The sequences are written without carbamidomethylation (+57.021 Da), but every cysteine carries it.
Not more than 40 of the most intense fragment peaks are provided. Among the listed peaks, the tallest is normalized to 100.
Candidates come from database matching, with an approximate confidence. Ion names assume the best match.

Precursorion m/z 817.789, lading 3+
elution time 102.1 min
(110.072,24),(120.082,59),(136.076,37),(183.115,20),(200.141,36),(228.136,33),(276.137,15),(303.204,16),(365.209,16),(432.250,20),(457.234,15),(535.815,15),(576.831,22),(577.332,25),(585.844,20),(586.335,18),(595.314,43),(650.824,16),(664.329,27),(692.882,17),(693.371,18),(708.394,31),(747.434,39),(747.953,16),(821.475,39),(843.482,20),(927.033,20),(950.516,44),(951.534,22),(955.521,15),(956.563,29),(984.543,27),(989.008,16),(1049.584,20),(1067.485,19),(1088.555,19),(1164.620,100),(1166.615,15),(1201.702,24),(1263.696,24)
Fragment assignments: y3 +GVK = 303.204, y4 +E = 432.250, y5 +Y = 595.314, y6 +I = 708.394, y7 +L = 821.475, y8 +E = 950.516, y9 +V = 1049.584, y10 +D = 1164.620, y11 +V = 1263.696, b2 +QV = 228.136, b7-H2O++ = 365.209, b8-NH3 = 843.482, b9-NH3 = 956.563, b11-H2O++ = 585.844, b11-NH3++ = 586.335, b13-H2O++ = 692.882, b13-NH3++ = 693.371, a2 = 200.141, int. DVEL = 457.234, Imm-H = 110.072, Imm-Y = 136.076
Proposed peptide: QVLPAHTLLNTVDVELIYEGVK
Match probability: 90%
Molecular formula: C112H183N27O34
Matched intensity: 59%
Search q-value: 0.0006
From protein: Acetyl-CoA carboxylase 1 (ACACA, Q13085)
Organism: Homo sapiens
Neutral mass: 2450.345 Da
Specificity: one end was not made by the enzyme

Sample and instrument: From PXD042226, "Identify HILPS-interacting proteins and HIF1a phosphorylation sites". Source organism: Homo sapiens. Recorded for this sample: material: RNA pull-down eluate; treatment: bait: biotinylated antisense HILPS RNA (control). Peptides were produced with trypsin as the protease. Instrument: Q Exactive, HCD.